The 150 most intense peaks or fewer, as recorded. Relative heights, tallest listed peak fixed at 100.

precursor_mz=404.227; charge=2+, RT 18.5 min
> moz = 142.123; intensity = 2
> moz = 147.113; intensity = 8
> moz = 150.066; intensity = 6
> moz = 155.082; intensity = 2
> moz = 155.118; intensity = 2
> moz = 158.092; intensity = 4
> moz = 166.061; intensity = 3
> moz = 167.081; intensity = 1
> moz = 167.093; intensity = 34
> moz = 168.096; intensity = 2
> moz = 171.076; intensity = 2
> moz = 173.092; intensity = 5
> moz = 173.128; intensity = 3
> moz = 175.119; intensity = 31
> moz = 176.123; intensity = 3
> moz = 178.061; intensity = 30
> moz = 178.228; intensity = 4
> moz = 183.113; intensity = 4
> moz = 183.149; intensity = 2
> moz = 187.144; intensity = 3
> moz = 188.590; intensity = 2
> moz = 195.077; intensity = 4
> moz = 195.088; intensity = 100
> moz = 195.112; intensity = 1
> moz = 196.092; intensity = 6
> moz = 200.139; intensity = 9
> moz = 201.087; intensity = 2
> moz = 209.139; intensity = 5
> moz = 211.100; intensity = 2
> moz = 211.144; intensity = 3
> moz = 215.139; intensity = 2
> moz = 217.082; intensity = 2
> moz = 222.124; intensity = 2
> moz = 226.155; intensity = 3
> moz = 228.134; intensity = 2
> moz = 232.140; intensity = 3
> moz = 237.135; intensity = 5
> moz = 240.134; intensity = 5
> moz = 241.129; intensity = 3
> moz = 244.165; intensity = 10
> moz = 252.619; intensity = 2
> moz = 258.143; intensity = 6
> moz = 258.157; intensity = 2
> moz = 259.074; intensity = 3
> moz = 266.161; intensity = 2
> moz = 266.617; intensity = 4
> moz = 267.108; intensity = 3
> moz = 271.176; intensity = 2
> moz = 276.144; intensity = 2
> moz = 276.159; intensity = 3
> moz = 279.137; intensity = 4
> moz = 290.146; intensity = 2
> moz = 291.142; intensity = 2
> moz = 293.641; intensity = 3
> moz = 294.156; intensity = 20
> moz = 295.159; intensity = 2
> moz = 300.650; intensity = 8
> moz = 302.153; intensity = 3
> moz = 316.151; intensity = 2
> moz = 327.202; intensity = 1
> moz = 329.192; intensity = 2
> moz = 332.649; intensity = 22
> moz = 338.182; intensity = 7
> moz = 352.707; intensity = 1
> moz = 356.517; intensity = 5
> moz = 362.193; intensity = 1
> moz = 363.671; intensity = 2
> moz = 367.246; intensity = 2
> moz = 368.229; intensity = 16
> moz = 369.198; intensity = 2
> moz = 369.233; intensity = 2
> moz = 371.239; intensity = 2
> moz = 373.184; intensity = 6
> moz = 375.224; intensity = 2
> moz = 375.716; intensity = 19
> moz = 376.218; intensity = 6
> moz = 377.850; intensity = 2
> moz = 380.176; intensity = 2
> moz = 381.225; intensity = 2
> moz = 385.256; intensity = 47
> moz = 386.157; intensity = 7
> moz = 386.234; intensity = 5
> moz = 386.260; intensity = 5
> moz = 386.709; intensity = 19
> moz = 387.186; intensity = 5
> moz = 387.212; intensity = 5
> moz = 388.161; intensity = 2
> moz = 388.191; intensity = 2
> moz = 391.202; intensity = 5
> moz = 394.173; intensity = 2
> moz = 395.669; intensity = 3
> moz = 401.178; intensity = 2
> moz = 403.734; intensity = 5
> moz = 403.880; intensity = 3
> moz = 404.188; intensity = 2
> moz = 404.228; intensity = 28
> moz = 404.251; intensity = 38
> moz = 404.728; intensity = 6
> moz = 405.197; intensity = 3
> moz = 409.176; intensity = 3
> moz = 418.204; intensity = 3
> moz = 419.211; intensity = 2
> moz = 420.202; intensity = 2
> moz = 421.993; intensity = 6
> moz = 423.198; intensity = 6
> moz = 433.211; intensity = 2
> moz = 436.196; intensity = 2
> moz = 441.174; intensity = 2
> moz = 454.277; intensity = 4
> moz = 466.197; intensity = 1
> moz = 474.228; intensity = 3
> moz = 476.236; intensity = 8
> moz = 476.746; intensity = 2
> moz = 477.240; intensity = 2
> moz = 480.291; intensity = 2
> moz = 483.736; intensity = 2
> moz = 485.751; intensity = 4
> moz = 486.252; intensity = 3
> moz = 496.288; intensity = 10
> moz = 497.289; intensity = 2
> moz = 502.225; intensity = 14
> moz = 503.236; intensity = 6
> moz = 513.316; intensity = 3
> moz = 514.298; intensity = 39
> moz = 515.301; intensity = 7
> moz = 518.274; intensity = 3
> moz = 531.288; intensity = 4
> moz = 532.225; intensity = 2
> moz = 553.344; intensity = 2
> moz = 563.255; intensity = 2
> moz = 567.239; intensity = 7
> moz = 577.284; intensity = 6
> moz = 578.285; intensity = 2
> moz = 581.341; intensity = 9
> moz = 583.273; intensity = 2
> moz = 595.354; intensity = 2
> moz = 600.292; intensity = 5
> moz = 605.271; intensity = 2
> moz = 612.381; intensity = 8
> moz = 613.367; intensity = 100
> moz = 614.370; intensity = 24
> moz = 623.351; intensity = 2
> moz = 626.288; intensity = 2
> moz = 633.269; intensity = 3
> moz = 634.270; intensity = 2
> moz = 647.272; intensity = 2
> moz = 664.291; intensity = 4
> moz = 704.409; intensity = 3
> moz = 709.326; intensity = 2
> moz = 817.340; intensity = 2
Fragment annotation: y1 175.119, y3 385.256, y4 514.298, y5 613.367, y6²⁺ 375.716, b2 195.088, b3 294.156, b4 423.198, y1-NH3 158.092, y2-NH3 271.176, y3-H2O 367.246, y3-NH3 368.229, y4-H2O 496.288, b3-H2O 276.144, a2 167.093, a3 266.161, parent²⁺ 404.228, int PI-CO 183.149, int HV-CO 209.139, int PI 211.144, int HV 237.135, a2 M+1 168.096, y1 M+1 176.123, b2 M+1 196.092, b3 M+1 295.159, y3-NH3 M+1 369.233, y6²⁺ M+1 376.218, y3 M+1 386.260, parent²⁺ M+1 404.728, y4-H2O M+1 497.289, y4 M+1 515.301, y5 M+1 614.370
Proposed peptide: GHVQ[Deamidated]PIR [99%]
Modified residues: deamidation on Q4
Chemical formula: C35H58N12O10
Theoretical neutral mass: 806.4399 Da
Explained intensity: 52%
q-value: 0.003
Precursor neutral mass: 806.439 Da
Order taken from the database: P5-I6

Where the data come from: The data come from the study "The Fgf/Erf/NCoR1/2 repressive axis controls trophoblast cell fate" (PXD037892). The sample material stems from Mus musculus. Experimental condition: strain: TSGFP trophoblast stem cell line; material: trophoblast stem cells; genotype: Tbl1x-3xFlag overexpression; treatment: PD0325901; dose: 3 µM; extract: anti-FLAG co-immunoprecipitation of nuclear extract, on-bead digest; method: Orbitrap Fusion Lumos. Proteins were subjected to digestion with trypsin. Fragmented using HCD.